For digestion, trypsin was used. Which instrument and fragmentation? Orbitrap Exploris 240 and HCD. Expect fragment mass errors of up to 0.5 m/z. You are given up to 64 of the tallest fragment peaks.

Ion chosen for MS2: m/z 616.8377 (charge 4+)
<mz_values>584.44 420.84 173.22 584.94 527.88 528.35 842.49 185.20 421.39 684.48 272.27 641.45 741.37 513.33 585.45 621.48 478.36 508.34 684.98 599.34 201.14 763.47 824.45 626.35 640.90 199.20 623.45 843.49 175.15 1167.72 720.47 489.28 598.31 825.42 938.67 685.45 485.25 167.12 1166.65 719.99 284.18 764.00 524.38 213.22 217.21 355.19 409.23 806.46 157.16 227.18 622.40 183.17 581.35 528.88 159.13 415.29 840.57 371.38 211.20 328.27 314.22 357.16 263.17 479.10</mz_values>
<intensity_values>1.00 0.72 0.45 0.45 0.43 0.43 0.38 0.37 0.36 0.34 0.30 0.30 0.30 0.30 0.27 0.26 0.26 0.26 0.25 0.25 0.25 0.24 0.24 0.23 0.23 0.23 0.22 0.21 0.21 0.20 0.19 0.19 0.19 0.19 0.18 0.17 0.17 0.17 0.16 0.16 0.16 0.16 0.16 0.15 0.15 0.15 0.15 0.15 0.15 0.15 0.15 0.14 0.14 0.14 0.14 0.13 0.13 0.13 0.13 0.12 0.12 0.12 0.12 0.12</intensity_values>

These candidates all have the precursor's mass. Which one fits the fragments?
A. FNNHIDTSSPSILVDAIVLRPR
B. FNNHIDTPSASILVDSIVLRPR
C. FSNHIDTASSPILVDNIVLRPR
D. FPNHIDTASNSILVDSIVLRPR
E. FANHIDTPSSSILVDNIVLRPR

B (FNNHIDTPSASILVDSIVLRPR).

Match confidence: 0.99
Assigned peaks: 420.84 is y7++; 527.88 is y9++; 842.49 is b7+; 684.48 is y12++; 272.27 is y2+; 741.37 is b6+; 513.33 is b4+; 478.36 is y8++; 763.47 is y14++; 824.45 is b7-H2O+; 626.35 is b5+; 623.45 is y5-NH3+; 843.49 is b7+ isotope; 175.15 is y1+; 1167.72 is y10+; 938.67 is y8-NH3+; 1166.65 is b11-H2O+; 719.99 is y13++; 524.38 is y4-NH3+; 157.16 is y1-H2O+; 840.57 is y7+; 371.38 is b6++